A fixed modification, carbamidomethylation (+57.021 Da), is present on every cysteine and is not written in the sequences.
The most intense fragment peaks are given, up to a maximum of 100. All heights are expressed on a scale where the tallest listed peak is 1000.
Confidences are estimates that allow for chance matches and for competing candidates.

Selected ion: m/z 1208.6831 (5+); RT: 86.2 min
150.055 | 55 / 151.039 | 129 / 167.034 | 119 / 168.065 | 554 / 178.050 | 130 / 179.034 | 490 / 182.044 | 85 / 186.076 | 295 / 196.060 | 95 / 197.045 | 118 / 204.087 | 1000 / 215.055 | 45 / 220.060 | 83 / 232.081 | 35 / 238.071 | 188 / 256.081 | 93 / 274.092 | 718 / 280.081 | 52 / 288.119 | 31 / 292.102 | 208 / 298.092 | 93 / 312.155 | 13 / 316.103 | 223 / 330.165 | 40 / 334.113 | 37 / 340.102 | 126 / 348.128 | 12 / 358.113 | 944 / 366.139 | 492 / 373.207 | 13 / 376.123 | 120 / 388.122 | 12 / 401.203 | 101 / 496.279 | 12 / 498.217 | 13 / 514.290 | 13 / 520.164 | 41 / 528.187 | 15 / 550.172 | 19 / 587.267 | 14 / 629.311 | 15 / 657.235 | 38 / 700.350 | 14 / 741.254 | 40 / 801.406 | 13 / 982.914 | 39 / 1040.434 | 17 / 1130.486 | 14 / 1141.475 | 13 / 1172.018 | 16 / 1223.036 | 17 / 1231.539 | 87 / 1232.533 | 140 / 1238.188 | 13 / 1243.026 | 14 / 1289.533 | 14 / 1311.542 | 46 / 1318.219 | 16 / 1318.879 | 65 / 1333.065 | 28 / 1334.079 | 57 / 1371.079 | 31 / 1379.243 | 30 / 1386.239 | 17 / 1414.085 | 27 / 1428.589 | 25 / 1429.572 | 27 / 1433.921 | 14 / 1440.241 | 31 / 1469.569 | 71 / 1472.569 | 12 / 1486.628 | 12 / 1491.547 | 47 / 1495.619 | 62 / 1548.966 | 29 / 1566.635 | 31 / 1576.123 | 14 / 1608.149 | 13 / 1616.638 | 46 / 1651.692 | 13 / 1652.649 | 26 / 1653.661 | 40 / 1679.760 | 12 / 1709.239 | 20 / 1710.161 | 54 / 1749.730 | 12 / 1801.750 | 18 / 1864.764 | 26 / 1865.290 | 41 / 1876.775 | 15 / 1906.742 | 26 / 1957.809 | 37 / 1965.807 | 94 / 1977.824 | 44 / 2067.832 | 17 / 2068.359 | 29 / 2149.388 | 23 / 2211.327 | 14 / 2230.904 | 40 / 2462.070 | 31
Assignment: LTDAIDATCDDYDPSSINPHIAHCCNQSYSMR, glycosylated (about 2312 Da of glycan, composition uncertain) 0.90
Precursor neutral mass: 6038.379 Da
Fragment ions:
| m/z | ion |
|---|---|
| 168.065 | oxonium HexNAc-2H2O |
| 186.076 | oxonium HexNAc-H2O |
| 204.087 | oxonium HexNAc |
| 288.119 | int. TDA |
| 312.155 | b3-H2O |
| 330.165 | b3 |
| 366.139 | oxonium HexHexNAc |
| 373.207 | a4 |
| 401.203 | b4 |
| 496.279 | b5-H2O |
| 514.290 | b5 |
| 528.187 | oxonium Hex2HexNAc |
| 629.311 | b6 |
| 700.350 | b7 |
| 801.406 | b8 |
| 1141.475 | b30^3 |
| 1333.065 | b24-H2O^2 |
| 1469.569 | b13 |
| 1486.628 | Y4^3 |
| 1566.635 | b14 |
| 1653.661 | b15 |
| 1965.807 | Y1^2 |

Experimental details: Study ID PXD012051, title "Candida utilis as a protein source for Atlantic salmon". Sample organism: Salmo salar. The sample: material: blood plasma. The proteins were cleaved with trypsin. Instrument of acquisition: Q Exactive.